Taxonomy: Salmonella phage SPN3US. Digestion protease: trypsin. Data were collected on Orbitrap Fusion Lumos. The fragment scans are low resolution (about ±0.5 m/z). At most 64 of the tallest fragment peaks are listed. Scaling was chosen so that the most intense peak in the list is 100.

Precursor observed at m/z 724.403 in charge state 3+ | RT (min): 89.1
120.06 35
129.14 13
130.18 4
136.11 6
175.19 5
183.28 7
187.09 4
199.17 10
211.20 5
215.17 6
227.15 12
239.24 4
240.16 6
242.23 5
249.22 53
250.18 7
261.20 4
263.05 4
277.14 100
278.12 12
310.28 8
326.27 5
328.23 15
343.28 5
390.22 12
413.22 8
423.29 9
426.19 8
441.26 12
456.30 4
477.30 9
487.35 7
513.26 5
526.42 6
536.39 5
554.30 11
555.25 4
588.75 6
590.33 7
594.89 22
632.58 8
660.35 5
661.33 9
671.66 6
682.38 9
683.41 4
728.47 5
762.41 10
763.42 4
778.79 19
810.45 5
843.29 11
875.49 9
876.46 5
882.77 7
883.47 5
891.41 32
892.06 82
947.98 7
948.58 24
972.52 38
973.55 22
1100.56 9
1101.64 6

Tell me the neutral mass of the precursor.
Neutral mass: 2170.187 Da; formula: (m/z − 1.00728) × 3.

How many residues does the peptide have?
The peptide has 20 residues.

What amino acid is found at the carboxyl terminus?
That is lysine (K).

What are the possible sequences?
FELPETILQKPITALSGGEK, high

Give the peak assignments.
y5+ 477.30
y5++ 239.24
y6+ 590.33
y7+ 661.33
y8+ 762.41
y9+ 875.49
y10+ 972.52
y11+ 1100.56
y15++ 778.79
y16++ 843.29
y17+++ 594.89
y18++ 947.98
y18+++ 632.58
b2+ 277.14
b4+ 487.35
y1-H2O+ 129.14
a2+ 249.22
y4+ or b3+ 390.22
y17++ or b16++ 891.41
Imm-F 120.06
y8+ M+1 763.42
y9+ M+1 876.46
y10+ M+1 973.55
y11+ M+1 1101.64